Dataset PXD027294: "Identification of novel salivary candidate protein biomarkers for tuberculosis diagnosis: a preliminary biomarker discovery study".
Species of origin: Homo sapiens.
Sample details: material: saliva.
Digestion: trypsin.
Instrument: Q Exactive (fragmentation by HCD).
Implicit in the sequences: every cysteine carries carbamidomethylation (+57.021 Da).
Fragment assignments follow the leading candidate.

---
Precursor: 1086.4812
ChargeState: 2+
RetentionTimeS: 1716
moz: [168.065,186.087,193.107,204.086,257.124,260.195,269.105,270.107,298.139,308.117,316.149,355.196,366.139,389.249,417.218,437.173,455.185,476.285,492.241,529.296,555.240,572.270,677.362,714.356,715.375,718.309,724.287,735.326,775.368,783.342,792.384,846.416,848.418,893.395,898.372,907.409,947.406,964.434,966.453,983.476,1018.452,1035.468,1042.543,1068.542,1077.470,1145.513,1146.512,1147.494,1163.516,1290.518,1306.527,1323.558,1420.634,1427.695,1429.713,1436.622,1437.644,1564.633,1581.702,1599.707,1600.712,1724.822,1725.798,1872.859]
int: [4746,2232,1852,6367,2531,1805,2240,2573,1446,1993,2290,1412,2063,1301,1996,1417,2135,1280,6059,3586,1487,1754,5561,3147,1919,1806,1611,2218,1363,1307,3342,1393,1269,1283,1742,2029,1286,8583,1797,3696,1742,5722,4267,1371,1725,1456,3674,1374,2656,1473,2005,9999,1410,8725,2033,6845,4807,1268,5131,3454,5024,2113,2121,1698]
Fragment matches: y3 +NKK 389.249, y4 +S 476.285, y6 +SN 677.362, y7 +D 792.384, y8 +D 907.409, y9 +G 964.434, y10 +A 1035.468, y11 +Q 1163.516, y12 +C 1323.558, y13 +L 1436.622, y14 +Y 1599.707, b3 +LSD 316.149, b6 +AGQ 572.270, b7 +Y 735.326, b8 +L 848.418, y7-NH3 775.368, y9-NH3 947.406, y10-NH3 1018.452, y11-H2O 1145.513, y11-NH3 1146.512, y12-NH3 1306.527, y14-H2O 1581.702, b3-H2O 298.139, b6-NH3 555.240, b7-NH3 718.309, b15-NH3 1564.633, precursor-NH3++ 1077.470, internal GQ 186.087, internal AGQ 257.124, y14 iso1 1600.712
Match: LSDAGQYLCQAGDDSNSNKK as its M+1 isotope
Match confidence: 75%
Neutral mass: 2170.948 Da (M+1 peak)